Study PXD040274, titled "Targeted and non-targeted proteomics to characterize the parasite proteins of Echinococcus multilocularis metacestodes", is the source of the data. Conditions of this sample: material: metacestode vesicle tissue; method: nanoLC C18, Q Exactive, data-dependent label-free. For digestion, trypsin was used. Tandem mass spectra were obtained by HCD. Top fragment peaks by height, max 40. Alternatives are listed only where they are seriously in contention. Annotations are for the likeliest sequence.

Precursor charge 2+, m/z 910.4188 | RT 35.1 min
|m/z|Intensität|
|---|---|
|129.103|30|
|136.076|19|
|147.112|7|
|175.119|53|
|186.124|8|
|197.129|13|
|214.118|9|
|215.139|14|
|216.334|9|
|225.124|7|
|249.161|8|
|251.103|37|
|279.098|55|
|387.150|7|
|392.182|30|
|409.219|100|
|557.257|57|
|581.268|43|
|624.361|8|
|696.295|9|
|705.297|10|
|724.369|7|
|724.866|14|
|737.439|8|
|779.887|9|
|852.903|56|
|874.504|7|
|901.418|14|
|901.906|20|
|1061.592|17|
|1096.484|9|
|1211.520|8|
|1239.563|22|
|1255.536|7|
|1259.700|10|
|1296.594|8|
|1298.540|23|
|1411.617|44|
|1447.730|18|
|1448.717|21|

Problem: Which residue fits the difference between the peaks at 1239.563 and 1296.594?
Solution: The difference is 57.031, which corresponds to glycine (G), residue mass 57.021.

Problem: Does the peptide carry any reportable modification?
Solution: Negative.

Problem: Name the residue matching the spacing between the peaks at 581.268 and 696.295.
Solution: Gap of 115.027 observed, consistent with residue mass 115.027 for aspartate (D).

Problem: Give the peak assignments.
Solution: y1+ (175.119) | y3+ (409.219) | y5+ (581.268) | y6+ (696.295) | y9++ (557.257) | y14++ (852.903) | b2+ (279.098) | b3+ (392.182) | b10+ (1239.563) | b11+ (1296.594) | b12+ (1411.617) | y9-NH3+ (1096.484) | y11-NH3+ (1298.540) | a2+ (251.103) | precursor-H2O++ (901.418) | precursor-NH3++ (901.906) | imm Y (136.076)

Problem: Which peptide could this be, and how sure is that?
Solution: DYLLSDFNRDGDSFR
Conf.: 0.99